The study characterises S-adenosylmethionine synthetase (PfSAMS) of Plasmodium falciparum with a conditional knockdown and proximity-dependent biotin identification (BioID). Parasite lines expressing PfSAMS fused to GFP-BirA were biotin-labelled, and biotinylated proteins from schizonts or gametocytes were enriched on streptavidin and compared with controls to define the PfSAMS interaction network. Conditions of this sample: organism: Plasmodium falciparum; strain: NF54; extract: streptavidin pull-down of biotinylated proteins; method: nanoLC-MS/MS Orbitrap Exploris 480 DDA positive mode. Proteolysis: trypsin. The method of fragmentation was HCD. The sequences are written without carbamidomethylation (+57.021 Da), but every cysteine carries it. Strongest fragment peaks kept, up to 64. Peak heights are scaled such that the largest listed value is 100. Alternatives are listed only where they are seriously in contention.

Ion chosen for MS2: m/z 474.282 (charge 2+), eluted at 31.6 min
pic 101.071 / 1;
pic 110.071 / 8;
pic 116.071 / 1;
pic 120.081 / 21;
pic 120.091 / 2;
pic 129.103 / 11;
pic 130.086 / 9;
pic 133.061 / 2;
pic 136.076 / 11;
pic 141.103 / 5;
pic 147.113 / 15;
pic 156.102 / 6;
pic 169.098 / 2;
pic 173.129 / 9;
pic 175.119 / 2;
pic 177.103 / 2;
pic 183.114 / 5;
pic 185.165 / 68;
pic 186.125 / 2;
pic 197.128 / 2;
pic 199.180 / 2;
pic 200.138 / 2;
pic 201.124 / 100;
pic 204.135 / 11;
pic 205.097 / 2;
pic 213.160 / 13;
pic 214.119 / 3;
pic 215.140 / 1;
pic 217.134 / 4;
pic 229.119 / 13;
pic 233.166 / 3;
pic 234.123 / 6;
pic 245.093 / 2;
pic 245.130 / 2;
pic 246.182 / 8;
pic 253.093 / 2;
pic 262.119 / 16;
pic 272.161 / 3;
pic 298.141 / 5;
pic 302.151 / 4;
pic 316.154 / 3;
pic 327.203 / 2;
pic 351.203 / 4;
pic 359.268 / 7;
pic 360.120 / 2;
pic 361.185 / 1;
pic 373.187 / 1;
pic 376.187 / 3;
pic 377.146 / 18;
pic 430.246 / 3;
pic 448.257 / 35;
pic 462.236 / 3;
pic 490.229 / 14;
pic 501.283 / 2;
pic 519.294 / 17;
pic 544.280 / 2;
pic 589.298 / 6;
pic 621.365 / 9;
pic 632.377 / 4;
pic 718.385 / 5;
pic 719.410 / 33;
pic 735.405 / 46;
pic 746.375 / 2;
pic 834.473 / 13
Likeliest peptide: LVNFDLVK, probability 99%
Mods: none | Theoretical neutral mass: 946.5488 Da | Matched intensity: 43% | Backbone bonds with an ion: 6 of 7 | Neutral mass: 946.549 Da | Order not fixed by the main ion series: F4-D5
Ions assigned: 147.113: y1, 246.182: y2, 359.268: y3, 621.365: y5, 735.405: y6, 834.473: y7, 213.160: b2, 327.203: b3, 589.298: b5, 129.103: y1-H2O, 130.086: y1-NH3, 185.165: a2, 361.185: int VNF, 376.187: int FDL, 377.146: int NFD, 490.229: int NFDL, 120.081: imm(F)
Further peaks fit a co-eluting peptide: DISLAPFGK/2 at m/z 474.26, with 204.135: y2, 229.119: b2, 351.203: y3, 448.257: y4, 519.294: y5, 632.377: y6, 719.410: y7